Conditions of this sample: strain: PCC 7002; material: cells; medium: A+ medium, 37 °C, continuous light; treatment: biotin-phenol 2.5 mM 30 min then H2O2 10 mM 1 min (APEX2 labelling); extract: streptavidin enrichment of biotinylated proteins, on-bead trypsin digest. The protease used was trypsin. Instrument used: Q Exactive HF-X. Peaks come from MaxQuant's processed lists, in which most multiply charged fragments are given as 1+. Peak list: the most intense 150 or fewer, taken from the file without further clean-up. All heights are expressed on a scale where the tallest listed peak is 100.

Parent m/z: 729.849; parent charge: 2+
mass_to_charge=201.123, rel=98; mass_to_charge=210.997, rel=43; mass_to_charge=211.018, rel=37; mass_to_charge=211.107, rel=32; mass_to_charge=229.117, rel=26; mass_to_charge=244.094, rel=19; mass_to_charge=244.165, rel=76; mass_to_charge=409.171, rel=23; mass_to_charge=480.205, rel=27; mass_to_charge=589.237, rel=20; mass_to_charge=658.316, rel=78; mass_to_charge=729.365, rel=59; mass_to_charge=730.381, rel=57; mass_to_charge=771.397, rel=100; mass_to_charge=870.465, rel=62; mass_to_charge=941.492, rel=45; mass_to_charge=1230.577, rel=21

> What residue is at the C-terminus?
K, lysine.

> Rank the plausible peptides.
#1 EVEC(+57.02)AVLGNDQPK, near certain, 99%

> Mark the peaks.
201.123 a2
211.107 b2-H2O
229.117 b2
244.094 int DQ
244.165 y2
658.316 y6
771.397 y7
870.465 y8
941.492 y9
1230.577 y11

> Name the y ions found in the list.
y2, y6, y7, y8, y9 and y11.

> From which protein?
D-alanine--D-alanine ligase (ddl, B1XNQ0, Picosynechococcus sp.), residues 224 to 236.

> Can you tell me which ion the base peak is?
mz=771.397; ion=y7; description=the last 7 residues (LGNDQPK), charge 1+